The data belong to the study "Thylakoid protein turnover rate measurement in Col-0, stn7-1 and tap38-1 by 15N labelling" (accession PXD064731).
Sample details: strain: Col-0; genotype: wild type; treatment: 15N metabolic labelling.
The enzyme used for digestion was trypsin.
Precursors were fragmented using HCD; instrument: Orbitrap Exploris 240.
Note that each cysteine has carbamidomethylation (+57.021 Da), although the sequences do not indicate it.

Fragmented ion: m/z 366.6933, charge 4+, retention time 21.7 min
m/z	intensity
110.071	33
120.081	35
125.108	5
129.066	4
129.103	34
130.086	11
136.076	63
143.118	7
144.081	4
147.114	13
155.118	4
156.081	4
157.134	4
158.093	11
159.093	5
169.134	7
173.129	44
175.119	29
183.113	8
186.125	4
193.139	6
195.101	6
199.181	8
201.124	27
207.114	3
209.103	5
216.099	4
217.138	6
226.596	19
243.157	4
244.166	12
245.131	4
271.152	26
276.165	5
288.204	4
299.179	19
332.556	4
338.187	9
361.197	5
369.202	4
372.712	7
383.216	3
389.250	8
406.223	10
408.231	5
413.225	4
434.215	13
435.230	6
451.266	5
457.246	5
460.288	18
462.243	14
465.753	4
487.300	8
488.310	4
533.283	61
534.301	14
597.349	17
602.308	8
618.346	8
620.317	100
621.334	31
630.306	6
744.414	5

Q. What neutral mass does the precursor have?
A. It comes to 1462.744 Da, via (m/z − 1.00728) × 4.

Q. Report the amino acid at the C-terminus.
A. Arginine, written R.

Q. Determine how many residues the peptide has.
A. Peptide length = 12 residues.

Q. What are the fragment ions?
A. 175.119 (y1); 276.165 (y2); 389.250 (y3); 460.288 (y4); 597.349 (y5); 299.179 (y5(2+)); 744.414 (y6); 372.712 (y6(2+)); 408.231 (y7(2+)); 271.152 (b2); 434.215 (b3); 158.093 (y1-NH3); 186.125 (y3-H2O(2+)); 243.157 (a2); 406.223 (a3); 110.071 (immonium H); 120.081 (immonium F); 136.076 (immonium Y)

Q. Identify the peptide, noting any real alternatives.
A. RNYTNAFHALTR
Match probability: 99%

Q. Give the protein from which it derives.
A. Mitochondrial dicarboxylate/tricarboxylate transporter DTC (DTC, Q9C5M0), residues 145 to 156; the same sequence is also encoded elsewhere (other genes: 1).

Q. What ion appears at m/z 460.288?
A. m/z 460.288 is identified as y4, representing the last 4 residues (ALTR), charge 1+.

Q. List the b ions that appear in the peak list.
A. b2 and b3.